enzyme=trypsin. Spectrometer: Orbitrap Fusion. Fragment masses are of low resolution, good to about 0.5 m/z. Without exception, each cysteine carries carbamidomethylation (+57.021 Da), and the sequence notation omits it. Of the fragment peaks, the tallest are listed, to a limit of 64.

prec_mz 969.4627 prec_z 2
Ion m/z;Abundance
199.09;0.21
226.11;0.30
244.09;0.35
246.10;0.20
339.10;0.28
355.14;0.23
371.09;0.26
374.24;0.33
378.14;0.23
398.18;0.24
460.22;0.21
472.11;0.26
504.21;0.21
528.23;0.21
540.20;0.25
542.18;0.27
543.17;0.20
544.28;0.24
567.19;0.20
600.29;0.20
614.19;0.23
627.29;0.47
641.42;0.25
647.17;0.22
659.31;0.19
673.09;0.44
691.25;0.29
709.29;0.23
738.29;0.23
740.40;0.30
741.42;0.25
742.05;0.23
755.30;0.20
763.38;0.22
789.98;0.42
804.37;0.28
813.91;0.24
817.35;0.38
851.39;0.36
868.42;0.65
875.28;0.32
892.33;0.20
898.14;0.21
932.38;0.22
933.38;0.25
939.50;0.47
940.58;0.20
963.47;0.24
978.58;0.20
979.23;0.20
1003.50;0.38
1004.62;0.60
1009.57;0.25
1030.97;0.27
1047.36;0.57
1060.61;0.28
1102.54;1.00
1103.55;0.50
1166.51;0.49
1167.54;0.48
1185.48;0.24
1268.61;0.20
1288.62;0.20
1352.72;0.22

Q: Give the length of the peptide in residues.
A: 16 residues long.

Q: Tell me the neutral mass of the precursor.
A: The neutral mass is 1936.911 Da, from (m/z − 1.00728) × 2.

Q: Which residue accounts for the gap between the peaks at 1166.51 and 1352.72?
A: The two peaks differ by 186.21; this matches tryptophan (W), residue mass 186.08.

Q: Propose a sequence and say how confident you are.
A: ENLDNWYAQIM[Oxidation]AVQAR, probability 99%

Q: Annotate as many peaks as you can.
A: 246.10 -> y2, 374.24 -> y3, 544.28 -> y5, 691.25 -> y6, 804.37 -> y7, 932.38 -> y8, 1003.50 -> y9, 1166.51 -> y10, 1352.72 -> y11, 244.09 -> b2, 472.11 -> b4, 226.11 -> b2-H2O, 339.10 -> b3-H2O, 755.30 -> b6-NH3

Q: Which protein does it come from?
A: Methyltransferase type 11 (Tery_3190, Q10ZL0), residues 21 to 36.

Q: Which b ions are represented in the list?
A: b2 and b4.

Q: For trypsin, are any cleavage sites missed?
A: No missed sites.

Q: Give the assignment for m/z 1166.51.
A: What appears at m/z 1166.51 is y10, namely the last 10 residues (YAQIMAVQAR), charge 1+.